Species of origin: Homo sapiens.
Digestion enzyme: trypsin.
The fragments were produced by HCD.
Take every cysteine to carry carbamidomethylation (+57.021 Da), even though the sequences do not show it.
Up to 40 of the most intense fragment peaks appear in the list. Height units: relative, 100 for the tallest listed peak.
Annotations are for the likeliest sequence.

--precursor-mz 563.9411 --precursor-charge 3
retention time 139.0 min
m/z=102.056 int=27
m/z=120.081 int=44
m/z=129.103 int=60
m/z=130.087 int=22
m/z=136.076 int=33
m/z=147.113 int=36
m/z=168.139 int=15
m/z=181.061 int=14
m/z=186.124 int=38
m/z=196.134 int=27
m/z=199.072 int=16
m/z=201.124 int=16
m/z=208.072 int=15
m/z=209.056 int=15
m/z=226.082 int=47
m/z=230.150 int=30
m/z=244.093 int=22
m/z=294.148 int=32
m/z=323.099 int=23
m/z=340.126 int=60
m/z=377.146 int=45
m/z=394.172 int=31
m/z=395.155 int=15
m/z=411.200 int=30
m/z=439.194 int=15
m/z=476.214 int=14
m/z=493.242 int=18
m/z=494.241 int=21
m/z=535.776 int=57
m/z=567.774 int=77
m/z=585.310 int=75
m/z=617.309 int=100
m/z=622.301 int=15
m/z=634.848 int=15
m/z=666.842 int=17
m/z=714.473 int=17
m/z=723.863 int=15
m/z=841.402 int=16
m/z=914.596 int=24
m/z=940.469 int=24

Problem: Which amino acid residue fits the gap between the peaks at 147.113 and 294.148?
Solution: The difference is 147.035, which corresponds to methionine (M) with oxidation, residue mass 147.035.

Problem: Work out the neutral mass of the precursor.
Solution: From (m/z − 1.00728) × 3 we get 1688.801 Da.

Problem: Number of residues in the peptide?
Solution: A total of 13 residues.

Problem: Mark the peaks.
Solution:
ion	m/z
a_1	102.056
immonium F	120.081
y_1-H2O	129.103
y_1-NH3	130.087
y_1	147.113
b_2-H2O	226.082
y_2-CH4SO	230.150
b_2	244.093
y_2	294.148
b_3-H2O	340.126
b_4-H2O	439.194
y_7^2	494.241
y_8-CH4SO^2	535.776
y_8^2	567.774
y_9-CH4SO^2	585.310
y_9^2	617.309
y_10-CH4SO^2	634.848
y_10^2	666.842
y_11^2	723.863

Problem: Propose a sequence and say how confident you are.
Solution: ENNVVFNRFFEM[Oxidation]K (prob. 0.99)

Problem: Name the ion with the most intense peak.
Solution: The signal at m/z 617.309 corresponds to y_9^2, namely the last 9 residues (VFNRFFEMK), charge 2+.

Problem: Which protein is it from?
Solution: Mitochondrial import inner membrane translocase subunit TIM44 (TIMM44, O43615), residues 250 to 262.

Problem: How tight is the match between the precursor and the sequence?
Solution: Theory gives m/z 563.9400; the error is then +2.0 ppm.